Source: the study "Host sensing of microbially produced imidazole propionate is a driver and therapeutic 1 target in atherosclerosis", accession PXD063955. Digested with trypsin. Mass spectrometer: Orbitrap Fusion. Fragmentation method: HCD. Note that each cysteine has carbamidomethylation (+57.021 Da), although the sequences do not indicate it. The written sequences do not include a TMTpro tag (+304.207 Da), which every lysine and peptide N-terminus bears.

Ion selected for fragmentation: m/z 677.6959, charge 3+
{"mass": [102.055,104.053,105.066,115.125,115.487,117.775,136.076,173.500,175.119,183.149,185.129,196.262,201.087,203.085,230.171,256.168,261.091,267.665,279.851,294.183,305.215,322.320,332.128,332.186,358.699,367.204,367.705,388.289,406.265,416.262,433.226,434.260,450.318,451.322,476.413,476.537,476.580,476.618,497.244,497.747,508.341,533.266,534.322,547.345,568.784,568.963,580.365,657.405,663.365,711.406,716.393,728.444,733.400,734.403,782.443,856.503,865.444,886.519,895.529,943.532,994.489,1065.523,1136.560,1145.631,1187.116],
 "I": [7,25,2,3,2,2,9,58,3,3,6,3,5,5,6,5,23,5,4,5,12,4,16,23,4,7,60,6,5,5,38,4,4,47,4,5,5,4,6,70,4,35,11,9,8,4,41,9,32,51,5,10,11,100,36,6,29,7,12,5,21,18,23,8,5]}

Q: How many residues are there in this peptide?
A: 13 residues long.

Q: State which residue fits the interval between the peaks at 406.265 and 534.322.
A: gap=128.057; residue=glutamine (Q); residue mass=128.059

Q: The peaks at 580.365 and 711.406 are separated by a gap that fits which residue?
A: Gap 131.041: methionine (M), residue mass 131.040.

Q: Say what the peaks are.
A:
102.055	imm(E)
104.053	imm(M)
185.129	internal AL
201.087	internal EA
203.085	internal AM
256.168	internal AAL
261.091	internal ME
305.215	whole tag
332.128	internal EAM
406.265	b1
451.322	y1
534.322	b2
580.365	y2
663.365	b3
711.406	y3
716.393	b4-H2O
734.403	b4
782.443	y4
865.444	b5
895.529	y5
994.489	b6
1065.523	b7
1136.560	b8

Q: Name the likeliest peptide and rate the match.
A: TQEAMEAALAMEK (0.99)

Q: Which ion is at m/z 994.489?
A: The peak at m/z 994.489 is the ion b6, which here means the first 6 residues (TQEAME), charge 1+.